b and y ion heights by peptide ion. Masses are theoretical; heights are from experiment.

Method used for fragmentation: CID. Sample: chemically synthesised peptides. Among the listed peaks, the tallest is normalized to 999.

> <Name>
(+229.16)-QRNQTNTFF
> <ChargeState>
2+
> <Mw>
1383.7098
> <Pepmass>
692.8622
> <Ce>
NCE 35
# Mass	Relative intensity	Ion
313.155	60	y2
358.229	60	b1
378.719	30	b4++
414.202	10	y3
429.243	70	b5++
486.265	270	b6++
514.251	50	y8++
514.330	160	b2
528.245	340	y4
536.788	380	b7++
610.323	999	b8++
628.373	70	b3
629.293	80	y5
756.431	40	b4
757.352	20	y6
857.479	40	b5
971.522	40	b6
1027.496	50	y8
1072.570	60	b7
1219.638	10	b8
$$$$

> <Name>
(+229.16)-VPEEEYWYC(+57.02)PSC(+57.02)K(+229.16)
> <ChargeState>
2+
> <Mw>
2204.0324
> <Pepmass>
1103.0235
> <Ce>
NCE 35
# Mass	Relative intensity	Ion
329.239	170	b1
376.276	330	y1
426.291	20	b2
522.246	10	y6++
536.306	80	y2
555.334	120	b3
615.286	30	y7++
623.338	20	y3
684.377	120	b4
720.391	999	y4
813.419	340	b5
880.422	869	y5
938.908	180	y12++
976.482	370	b6
1043.485	719	y6
1162.562	260	b7
1229.564	420	y7
1325.625	280	b8
1392.628	290	y8
1485.656	320	b9
1521.670	90	y9
1582.708	10	b10
1650.713	160	y10
1669.741	10	b11
1829.771	90	b12
1876.808	839	y12
$$$$

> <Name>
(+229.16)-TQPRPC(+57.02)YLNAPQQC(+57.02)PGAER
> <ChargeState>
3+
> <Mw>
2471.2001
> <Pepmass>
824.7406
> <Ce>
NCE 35
# Mass	Relative intensity	Ion
265.140	10	y5++
304.162	30	y2
331.218	40	b1
345.155	20	y6++
356.719	30	b4++
375.199	10	y3
432.220	30	y4
459.276	120	b2
473.214	30	y8++
485.261	40	b6++
521.740	140	y9++
529.273	290	y5
556.329	10	b3
557.259	40	y10++
566.792	70	b7++
614.280	10	y11++
623.334	150	b8++
670.822	50	y12++
680.356	999	b9++
689.304	200	y6
712.430	40	b4
715.874	619	b10++
764.401	60	b11++
809.483	40	b5
817.362	20	y7
828.430	30	b12++
892.459	270	b13++
945.421	80	y8
958.946	160	y16++
972.474	260	b14++
1007.473	270	y17++
1021.001	20	b15++
1042.474	769	y9
1049.512	90	b16++
1071.502	60	y18++
1085.030	110	b17++
1113.511	230	y10
1132.577	30	b7
1149.552	220	b18++
1227.553	110	y11
1245.661	50	b8
1340.638	30	y12
1359.704	60	b9
1430.741	150	b10
1503.701	20	y13
1655.853	10	b12
1760.784	40	y15
$$$$

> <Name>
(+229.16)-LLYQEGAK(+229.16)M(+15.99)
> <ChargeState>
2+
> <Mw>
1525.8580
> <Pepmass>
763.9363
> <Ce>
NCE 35
# Mass	Relative intensity	Ion
343.254	210	b1
454.739	10	y6++
456.338	250	b2
523.311	50	y2
594.348	20	y3
619.402	190	b3
651.370	200	y4
681.413	999	b8++
747.460	170	b4
780.412	70	y5
876.503	280	b5
908.471	90	y6
933.524	40	b6
1004.561	80	b7
1071.534	180	y7
1184.618	140	y8
$$$$

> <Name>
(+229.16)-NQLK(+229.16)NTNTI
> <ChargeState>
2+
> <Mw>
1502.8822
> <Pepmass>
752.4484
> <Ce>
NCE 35
# Mass	Relative intensity	Ion
344.213	150	b1
471.810	160	b4++
472.272	410	b2
528.832	440	b5++
562.283	10	y5
579.356	380	b6++
580.845	10	y8++
585.356	180	b3
636.377	999	b7++
686.901	719	b8++
919.541	280	y6
942.614	130	b4
1032.625	180	y7
1056.657	70	b5
1157.704	30	b6
1160.684	130	y8
1271.747	20	b7
$$$$

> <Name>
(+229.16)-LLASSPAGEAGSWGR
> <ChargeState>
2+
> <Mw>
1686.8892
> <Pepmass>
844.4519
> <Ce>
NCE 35
# Mass	Relative intensity	Ion
343.254	599	b1
418.220	30	y3
445.709	10	y9++
456.338	619	b2
505.252	60	y4
527.375	569	b3
562.273	100	y5
581.268	60	y12++
614.407	420	b4
616.786	40	y13++
633.310	639	y6
673.328	120	y14++
701.440	549	b5
762.353	50	y7
798.492	40	b6
819.374	150	y8
869.529	120	b7
890.411	70	y9
926.551	90	b8
987.464	999	y10
1055.593	400	b9
1074.496	390	y11
1126.631	180	b10
1161.528	839	y12
1183.652	60	b11
1232.565	739	y13
1270.684	90	b12
1345.650	649	y14
1456.763	20	b13
1513.785	70	b14
$$$$

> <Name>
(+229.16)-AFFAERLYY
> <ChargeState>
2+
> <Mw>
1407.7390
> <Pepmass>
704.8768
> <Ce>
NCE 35
# Mass	Relative intensity	Ion
301.207	170	b1
345.145	70	y2
448.276	150	b2
458.229	20	y3
476.266	569	b6++
532.808	220	b7++
595.344	230	b3
614.330	999	y4
666.381	270	b4
743.372	40	y5
795.424	380	b5
814.409	170	y6
951.525	20	b6
961.478	260	y7
1064.609	20	b7
1108.546	410	y8
1227.672	10	b8
$$$$

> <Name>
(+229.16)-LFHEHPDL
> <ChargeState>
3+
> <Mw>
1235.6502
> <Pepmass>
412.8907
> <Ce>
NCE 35
# Mass	Relative intensity	Ion
132.102	35	y1
247.129	35	y2
314.194	88	b3++
343.254	35	b1
344.182	561	y3
374.175	35	y6++
378.716	70	b4++
447.245	999	b5++
447.709	631	y7++
490.323	88	b2
495.772	53	b6++
553.285	841	b7++
610.283	53	y5
627.382	35	b3
756.424	70	b4
$$$$

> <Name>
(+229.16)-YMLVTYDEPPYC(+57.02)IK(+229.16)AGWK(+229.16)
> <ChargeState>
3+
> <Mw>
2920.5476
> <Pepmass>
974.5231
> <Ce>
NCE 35
# Mass	Relative intensity	Ion
376.276	189	y1
393.234	55	b1
524.274	155	b2
562.355	44	y2
580.881	22	y6++
619.377	111	y3
637.358	200	b3
660.897	89	y7++
690.414	122	y4
736.427	233	b4
742.428	67	y8++
790.955	100	y9++
837.474	111	b5
839.481	999	y10++
904.003	411	y11++
961.516	89	y12++
1000.538	55	b6
1043.048	89	y13++
1047.672	89	y5
1093.571	233	y14++
1115.564	311	b7
1116.578	266	b14++
1143.106	166	y15++
1152.096	44	b15++
1160.756	55	y6
1180.607	33	b16++
1199.648	100	y16++
1244.607	266	b8
1265.168	111	y17++
1273.647	67	b17++
1320.786	33	y7
1341.660	22	b9
1483.850	11	y8
1580.902	33	y9
1677.955	22	y10
$$$$

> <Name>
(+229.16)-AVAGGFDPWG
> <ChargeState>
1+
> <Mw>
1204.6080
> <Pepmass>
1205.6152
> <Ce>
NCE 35
# Mass	Relative intensity	Ion
400.276	30	b2
471.313	40	b3
528.334	20	b4
585.356	30	b5
732.424	60	b6
806.347	10	y8
847.451	999	b7
905.415	10	y9
944.504	20	b8
1130.583	70	b9
$$$$

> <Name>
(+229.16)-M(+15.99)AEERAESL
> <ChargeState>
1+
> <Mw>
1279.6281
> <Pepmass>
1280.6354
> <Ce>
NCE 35
# Mass	Relative intensity	Ion
575.315	500	y5
577.285	50	b3
704.357	999	y6
833.400	60	y7
862.429	70	b5
904.437	170	y8
933.466	80	b6
1062.509	889	b7
1149.541	200	b8
$$$$

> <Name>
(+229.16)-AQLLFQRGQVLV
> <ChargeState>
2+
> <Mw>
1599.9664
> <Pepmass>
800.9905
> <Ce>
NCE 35
# Mass	Relative intensity	Ion
231.170	10	y2
301.207	80	b1
330.239	10	y3
400.243	40	y7++
429.266	130	b2
458.297	20	y4
473.777	10	y8++
515.319	30	y5
530.319	30	y9++
542.350	160	b3
543.835	110	b7++
572.345	30	b8++
586.861	30	y10++
636.375	470	b9++
650.890	60	y11++
655.434	290	b4
671.420	210	y6
685.909	719	b10++
742.451	999	b11++
802.502	20	b5
930.561	80	b6
946.547	150	y8
1059.631	130	y9
1086.662	20	b7
1143.684	20	b8
1172.715	70	y10
1271.742	30	b9
1300.774	80	y11
1370.811	10	b10
$$$$